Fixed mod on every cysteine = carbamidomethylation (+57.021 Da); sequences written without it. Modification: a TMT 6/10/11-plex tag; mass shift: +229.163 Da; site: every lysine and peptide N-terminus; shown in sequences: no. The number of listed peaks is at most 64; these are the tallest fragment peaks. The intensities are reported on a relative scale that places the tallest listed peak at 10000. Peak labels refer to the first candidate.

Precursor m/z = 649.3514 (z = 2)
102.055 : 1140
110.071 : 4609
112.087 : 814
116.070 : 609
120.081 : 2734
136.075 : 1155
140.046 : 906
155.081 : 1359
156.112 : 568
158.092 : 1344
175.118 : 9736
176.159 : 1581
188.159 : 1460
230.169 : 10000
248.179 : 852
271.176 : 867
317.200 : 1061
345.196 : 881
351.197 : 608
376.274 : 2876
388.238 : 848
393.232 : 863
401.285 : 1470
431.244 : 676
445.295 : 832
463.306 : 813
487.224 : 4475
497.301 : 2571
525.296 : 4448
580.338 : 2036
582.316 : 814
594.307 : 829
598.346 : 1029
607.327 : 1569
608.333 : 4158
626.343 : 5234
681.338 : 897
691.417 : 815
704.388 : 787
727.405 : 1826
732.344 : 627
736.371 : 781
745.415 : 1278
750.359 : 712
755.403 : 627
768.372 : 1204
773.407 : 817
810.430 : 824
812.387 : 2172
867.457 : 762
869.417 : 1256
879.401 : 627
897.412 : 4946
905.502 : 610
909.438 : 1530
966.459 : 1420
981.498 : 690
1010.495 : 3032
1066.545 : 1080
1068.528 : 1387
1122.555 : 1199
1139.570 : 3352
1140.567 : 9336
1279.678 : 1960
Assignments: 175.118: y(1)+ +R | 401.285: y(3)+ +LI | 704.388: y(6)+ +SSQ[+0.9840] | 867.457: y(7)+ +Y | 981.498: y(8)+ +N | 317.200: b(1)+ +S | 431.244: b(2)+ +N | 594.307: b(3)+ +Y | 681.338: b(4)+ +S | 768.372: b(5)+ +S | 897.412: b(6)+ +Q[+0.9840] | 1010.495: b(7)+ +L | 158.092: y(1)-NH3+ | 271.176: y(2)-NH3+ | 750.359: b(5)-H2O+ | 879.401: b(6)-H2O+ | 869.417: a(6)+ | 112.087: R-NH3 immonium | 136.075: Y immonium | 230.169: intact tag
Top candidate: SNYSSQ[+0.9840]LIR [0.99]
Matched intensity: 34%; Protein: SUEL-type lectin domain-containing protein (NEMVEDRAFT_v1g124735, A7SND7); Protein's organism: Nematostella vectensis; Stretches of unproven order: none

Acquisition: Organism(s): Nematostella vectensis. Sample conditions: material: decellularized mesoglea (extracellular matrix). The proteins were cleaved with trypsin. Measurements were performed with Q Exactive as the instrument.